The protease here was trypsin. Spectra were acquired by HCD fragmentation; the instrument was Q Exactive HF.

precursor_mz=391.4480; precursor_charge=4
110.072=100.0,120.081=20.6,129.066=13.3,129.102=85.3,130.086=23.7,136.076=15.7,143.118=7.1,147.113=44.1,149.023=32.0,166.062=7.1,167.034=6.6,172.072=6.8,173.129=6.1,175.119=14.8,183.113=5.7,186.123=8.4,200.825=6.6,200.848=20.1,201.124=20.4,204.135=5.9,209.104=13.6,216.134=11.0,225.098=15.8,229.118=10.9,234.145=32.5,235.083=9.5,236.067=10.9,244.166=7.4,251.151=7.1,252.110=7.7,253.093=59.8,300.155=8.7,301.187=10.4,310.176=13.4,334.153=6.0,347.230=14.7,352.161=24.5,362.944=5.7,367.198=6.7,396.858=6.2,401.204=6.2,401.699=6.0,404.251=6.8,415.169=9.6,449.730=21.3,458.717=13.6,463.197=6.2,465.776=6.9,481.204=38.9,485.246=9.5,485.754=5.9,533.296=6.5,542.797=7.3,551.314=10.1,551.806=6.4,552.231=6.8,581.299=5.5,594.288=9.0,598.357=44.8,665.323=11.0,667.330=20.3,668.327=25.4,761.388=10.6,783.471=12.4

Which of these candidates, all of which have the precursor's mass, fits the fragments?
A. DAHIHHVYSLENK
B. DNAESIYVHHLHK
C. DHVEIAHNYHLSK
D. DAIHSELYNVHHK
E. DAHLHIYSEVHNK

C
Matched b and y ions stand at 1 for A, 1 for B, 14 for C, 2 for D and 1 for E.

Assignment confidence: confident
Assigned peaks:
mz,ion
110.072,Imm-H
129.102,y_1-H2O
253.093,b_2
147.113,y_1
481.204,b_4
234.145,y_2
352.161,b_3
130.086,y_1-NH3
449.730,y_7 2+
201.124,internal LS
225.098,a_2
136.076,Imm-Y
347.230,y_3
209.104,internal AH
458.717,b_8 2+
665.323,b_6
216.134,y_2-H2O
229.118,internal VE
761.388,y_6
415.169,internal HNY
485.246,y_8 2+
235.083,b_2-H2O
594.288,b_5
300.155,y_7 3+
252.110,internal HN
251.151,internal HL
552.231,internal HNYH
463.197,b_4-H2O
173.129,internal LS-CO
334.153,b_3-H2O
401.699,b_7 2+
183.113,internal LS-H2O